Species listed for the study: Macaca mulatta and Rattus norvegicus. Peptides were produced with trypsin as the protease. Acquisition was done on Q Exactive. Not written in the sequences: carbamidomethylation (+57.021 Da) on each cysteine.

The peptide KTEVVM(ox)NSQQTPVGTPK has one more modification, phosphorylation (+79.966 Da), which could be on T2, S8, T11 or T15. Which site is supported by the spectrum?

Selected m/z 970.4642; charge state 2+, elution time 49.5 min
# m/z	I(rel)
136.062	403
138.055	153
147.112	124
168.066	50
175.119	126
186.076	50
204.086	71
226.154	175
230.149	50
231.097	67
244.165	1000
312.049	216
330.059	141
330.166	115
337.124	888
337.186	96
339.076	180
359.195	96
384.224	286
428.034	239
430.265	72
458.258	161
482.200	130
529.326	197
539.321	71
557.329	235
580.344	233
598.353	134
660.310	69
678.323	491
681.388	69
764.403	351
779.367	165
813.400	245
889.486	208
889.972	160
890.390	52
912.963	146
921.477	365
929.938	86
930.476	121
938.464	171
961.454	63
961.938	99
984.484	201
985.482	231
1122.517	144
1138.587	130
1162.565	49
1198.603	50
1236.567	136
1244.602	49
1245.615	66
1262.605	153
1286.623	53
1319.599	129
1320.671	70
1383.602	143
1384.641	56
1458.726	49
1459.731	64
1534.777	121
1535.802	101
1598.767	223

y4 at 482.200, y6 at 678.323 and b11 at 1262.605 will fit T15 but will not fit T11. The fragment evidence, y6 at 678.323, y7 at 779.367 and b11 at 1262.605, agrees with T15 but not with S8. Checked against b5 at 557.329, y6 at 678.323 and y7 at 779.367: T15 fits, no fit for T2. Site assignment: T15 (KTEVVM(ox)NSQQTPVGT(ph)PK).

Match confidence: 99%
Assignments:
| m/z | ion |
|---|---|
| 147.112 | y1 |
| 226.154 | y2-H2O |
| 230.149 | b2 |
| 231.097 | int. TE |
| 244.165 | y2 |
| 330.166 | int. TEV |
| 359.195 | b3 |
| 384.224 | y4-H3PO4 |
| 430.265 | a4 |
| 458.258 | b4 |
| 482.200 | y4 |
| 539.321 | b5-H2O |
| 557.329 | b5 |
| 580.344 | y6-H3PO4 |
| 660.310 | y6-H2O |
| 678.323 | y6 |
| 681.388 | y7-H3PO4 |
| 779.367 | y7 |
| 890.390 | y8-NH3 |
| 921.477 | prec-H3PO4²⁺ |
| 938.464 | prec-CH4SO²⁺ |
| 961.454 | prec-H2O²⁺ |
| 961.938 | prec-NH3²⁺ |
| 1122.517 | y10 |
| 1138.587 | y11-H3PO4 |
| 1198.603 | b11-CH4SO |
| 1236.567 | y11 |
| 1244.602 | b11-H2O |
| 1245.615 | b11-H2O iso1 |
| 1262.605 | b11 |
| 1319.599 | y12-CH4SO |
| 1383.602 | y12 |
| 1458.726 | b13 |
| 1459.731 | b13 iso1 |
| 1598.767 | b15-H3PO4 |